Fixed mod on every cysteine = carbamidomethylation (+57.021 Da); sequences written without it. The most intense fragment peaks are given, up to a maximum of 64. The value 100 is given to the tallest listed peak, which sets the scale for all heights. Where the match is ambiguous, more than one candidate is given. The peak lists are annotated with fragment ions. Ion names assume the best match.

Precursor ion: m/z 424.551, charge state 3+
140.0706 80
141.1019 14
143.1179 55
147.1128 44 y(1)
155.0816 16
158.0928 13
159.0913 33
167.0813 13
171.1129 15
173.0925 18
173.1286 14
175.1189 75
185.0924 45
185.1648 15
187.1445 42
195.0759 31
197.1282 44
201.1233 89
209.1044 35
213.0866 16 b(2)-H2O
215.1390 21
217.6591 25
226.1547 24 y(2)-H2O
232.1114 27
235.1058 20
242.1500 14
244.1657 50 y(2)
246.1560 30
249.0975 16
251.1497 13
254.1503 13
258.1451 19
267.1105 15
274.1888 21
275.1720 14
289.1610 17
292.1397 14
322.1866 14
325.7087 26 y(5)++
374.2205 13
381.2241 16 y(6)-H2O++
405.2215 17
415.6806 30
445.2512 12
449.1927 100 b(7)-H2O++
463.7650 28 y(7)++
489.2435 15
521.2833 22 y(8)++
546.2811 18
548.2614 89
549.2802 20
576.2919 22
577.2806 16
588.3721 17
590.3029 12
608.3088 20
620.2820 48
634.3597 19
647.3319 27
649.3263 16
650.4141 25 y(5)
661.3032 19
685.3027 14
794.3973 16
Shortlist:
1. ETDFEHRIPK: very high
Modifications: none
Calculated mass: 1270.6306 Da
Backbone bonds with an ion: 5 of 9
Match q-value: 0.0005
Species: Bos taurus
Precursor neutral mass: 1270.631 Da
Stretches of unproven order: E1-T2, F4-E5, H6-I8

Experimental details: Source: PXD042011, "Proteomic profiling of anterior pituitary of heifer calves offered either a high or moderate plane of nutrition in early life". Sample species: Bos taurus. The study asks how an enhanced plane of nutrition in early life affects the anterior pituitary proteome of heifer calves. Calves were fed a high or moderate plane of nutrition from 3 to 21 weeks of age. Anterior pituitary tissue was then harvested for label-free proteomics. Sample details: material: anterior pituitary; time: 21 weeks of age. Proteins were subjected to digestion with trypsin. For these measurements the instrument was Q Exactive HF and fragmentation was done by HCD.